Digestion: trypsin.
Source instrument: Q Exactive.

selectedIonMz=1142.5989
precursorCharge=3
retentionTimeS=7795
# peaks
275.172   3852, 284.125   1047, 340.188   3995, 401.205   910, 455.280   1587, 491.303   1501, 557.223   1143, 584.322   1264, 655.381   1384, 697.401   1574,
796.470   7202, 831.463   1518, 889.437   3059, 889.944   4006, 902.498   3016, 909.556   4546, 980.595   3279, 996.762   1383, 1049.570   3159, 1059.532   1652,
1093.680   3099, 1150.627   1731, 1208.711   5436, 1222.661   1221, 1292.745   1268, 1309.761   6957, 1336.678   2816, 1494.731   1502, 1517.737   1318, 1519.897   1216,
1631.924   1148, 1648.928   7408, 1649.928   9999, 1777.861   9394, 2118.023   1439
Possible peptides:
1) ARDAGILVIALDTPLEPADSADATFATDNLLAGK [99%]
PTMs: none
Precursor mass error: +0.7 ppm
Bonds covered: 17 of 33
Residues the ladder does not order: A1-I6, P14-L15, P17-D19, S20-A21, D22-A23, T27-L31, A32-K34
Fragment matches: 275.172 -> y3, 831.463 -> y8, 902.498 -> y9, 1049.570 -> y10, 1150.627 -> y11, 1336.678 -> y13, 1494.731 -> y15, 1777.861 -> y18, 889.437 -> y18^2, 584.322 -> b6, 697.401 -> b7, 796.470 -> b8, 909.556 -> b9, 455.280 -> b9^2, 980.595 -> b10, 1093.680 -> b11, 1208.711 -> b12, 1309.761 -> b13, 655.381 -> b13^2, 1519.897 -> b15, 1648.928 -> b16, 1292.745 -> b13-NH3, 1631.924 -> b16-NH3, 284.125 -> int. PAD, 340.188 -> int. PLE, 401.205 -> int. ALDT, 557.223 -> int. PADSAD, 889.944 -> y18^2+i, 1649.928 -> b16+i